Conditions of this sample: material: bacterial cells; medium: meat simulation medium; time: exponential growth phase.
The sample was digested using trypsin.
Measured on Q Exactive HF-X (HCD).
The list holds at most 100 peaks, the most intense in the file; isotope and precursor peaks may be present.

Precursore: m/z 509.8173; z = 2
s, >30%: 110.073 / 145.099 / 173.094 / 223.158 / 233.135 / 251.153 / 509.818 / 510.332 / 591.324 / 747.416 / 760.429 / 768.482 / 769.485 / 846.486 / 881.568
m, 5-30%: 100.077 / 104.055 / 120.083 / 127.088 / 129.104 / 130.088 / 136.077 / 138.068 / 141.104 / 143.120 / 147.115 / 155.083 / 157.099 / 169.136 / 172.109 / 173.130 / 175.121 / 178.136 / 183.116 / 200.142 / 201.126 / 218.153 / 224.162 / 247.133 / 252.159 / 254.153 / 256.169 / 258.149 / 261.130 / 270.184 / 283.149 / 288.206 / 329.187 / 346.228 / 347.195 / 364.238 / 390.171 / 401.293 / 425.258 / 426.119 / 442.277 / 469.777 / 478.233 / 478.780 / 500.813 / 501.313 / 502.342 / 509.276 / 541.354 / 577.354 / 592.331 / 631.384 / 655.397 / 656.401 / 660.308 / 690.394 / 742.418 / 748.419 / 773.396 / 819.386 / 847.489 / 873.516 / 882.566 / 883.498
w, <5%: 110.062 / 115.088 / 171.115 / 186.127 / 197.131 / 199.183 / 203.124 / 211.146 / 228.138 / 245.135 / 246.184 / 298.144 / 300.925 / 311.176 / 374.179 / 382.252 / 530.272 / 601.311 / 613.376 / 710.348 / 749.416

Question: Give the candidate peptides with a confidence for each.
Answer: HLLNVPLGR
Confidence: 99%
Competing matches: n/a

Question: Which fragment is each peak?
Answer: 768.482 (y7) | 251.153 (b2) | 110.073 (Imm-H) | 223.158 (a2) | 509.818 (p²⁺) | 881.568 (y8) | 769.485 (y7 13C) | 655.397 (y6) | 346.228 (b3-H2O) | 175.121 (y1) | 882.566 (y8 13C) | 364.238 (b3) | 541.354 (y5) | 500.813 (p-H2O²⁺) | 656.401 (y6 13C) | 577.354 (b5) | 252.159 (b2 13C) | 501.313 (p-H2O²⁺ 13C) | 425.258 (y4-NH3) | 224.162 (a2 13C) | 311.176 (int NVP)
Probably co-isolated: ATVGVLMEAK (2+), giving 147.115 (y1) | 173.094 (b2) | 218.153 (y2) | 329.187 (b4) | 347.195 (y3) | 591.324 (y5) | 690.394 (y6) | 747.416 (y7) | 846.486 (y8)